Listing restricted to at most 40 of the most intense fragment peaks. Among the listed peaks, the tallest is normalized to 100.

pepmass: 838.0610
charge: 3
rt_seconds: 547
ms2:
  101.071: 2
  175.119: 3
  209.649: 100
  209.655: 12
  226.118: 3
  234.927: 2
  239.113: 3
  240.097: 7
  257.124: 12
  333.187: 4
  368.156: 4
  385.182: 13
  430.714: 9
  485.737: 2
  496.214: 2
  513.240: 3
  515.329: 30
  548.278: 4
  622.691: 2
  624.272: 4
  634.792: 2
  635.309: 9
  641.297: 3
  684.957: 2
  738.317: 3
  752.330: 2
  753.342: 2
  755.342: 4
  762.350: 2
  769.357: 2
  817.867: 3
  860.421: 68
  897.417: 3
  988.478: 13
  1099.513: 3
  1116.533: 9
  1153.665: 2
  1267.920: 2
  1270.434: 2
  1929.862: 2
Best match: QQQQQQQQNQQQQPQSSQGTR picked at isotope +1
ID confidence: probable, 85%
Also possible: something unlisted (outside chance, 15%)
Molecular formula: C97H159N39O40
Cleavages seen: 13 of 20
Protein: MYND-type zinc finger-containing chromatin reader ZMYND8 (ZMYND8, Q9ULU4)
Species: Homo sapiens
Order not fixed by the main ion series: Q8-Q11, P14-Q15, S17-Q18, G19-T20
Matched peaks: {"y8": 860.421, "b3": 385.182, "y9": 988.478, "b2": 257.124, "y10": 1116.533, "y8^2": 430.714, "y6": 635.309, "b2-17": 240.097, "b3-17": 368.156, "y5": 548.278, "y3": 333.187, "b5-17": 624.272, "y1": 175.119, "internal QP": 226.118, "y10-17": 1099.513, "b5": 641.297, "b4": 513.240, "b2-18": 239.113, "b7": 897.417, "a1": 101.071, "b6": 769.357, "b6-17": 752.330, "y9-18^2": 485.737, "b4-17": 496.214}

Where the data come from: The biological material was derived from Homo sapiens. Sample details: strain: U2OS; material: cells; extract: SUMO-modified peptides enriched; method: Q Exactive HF, fractionated; fraction: fraction 2. The peptides come from proteins digested with trypsin. The fragmentation method was HCD.